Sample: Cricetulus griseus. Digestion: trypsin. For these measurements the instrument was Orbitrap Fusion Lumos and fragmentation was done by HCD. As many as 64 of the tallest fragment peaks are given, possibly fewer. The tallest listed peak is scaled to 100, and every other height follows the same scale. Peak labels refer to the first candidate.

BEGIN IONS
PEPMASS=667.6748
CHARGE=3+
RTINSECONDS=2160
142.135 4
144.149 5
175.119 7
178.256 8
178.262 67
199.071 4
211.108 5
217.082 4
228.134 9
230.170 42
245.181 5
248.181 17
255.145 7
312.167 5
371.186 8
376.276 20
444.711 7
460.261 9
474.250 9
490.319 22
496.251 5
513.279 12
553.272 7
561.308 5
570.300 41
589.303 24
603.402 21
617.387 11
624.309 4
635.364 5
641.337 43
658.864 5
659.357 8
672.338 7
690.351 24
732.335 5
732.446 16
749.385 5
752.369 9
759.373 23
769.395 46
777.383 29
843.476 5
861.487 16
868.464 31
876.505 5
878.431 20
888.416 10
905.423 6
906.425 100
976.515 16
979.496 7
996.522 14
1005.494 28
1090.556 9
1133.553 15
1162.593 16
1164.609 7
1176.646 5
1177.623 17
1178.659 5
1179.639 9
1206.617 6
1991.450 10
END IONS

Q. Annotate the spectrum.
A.
b6: 906.425
y8: 769.395
y7: 641.337
intact tag: 230.170
y6: 570.300
y9: 868.464
b5: 777.383
b7: 1005.494
b3: 589.303
b4: 690.351
b5-H2O: 759.373
a6: 878.431
b8: 1133.553
y10: 996.522
y5: 513.279
b6-H2O: 888.416
y8-NH3: 752.369
internal VQ: 228.134
b2: 460.261
y6-NH3: 553.272
y1: 175.119
y2-NH3: 255.145
b4-H2O: 672.338
y10-NH3: 979.496
y12-H2O: 1206.617
a3: 561.308
y3-NH3: 312.167
y5-NH3: 496.251
a5: 749.385
internal SE: 217.082
y7-NH3: 624.309
internal SE-H2O: 199.071

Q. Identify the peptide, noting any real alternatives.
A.
1. (+229.16)-TEETSEVQVQAGPSGPR: 99%

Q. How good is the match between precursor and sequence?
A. m/z (calc) = 667.6744; error = +0.6 ppm.

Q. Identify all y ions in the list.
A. y1, y5, y6, y7, y8, y9 and y10.

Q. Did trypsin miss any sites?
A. There are none.

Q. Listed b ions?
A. b2, b3, b4, b5, b6, b7 and b8.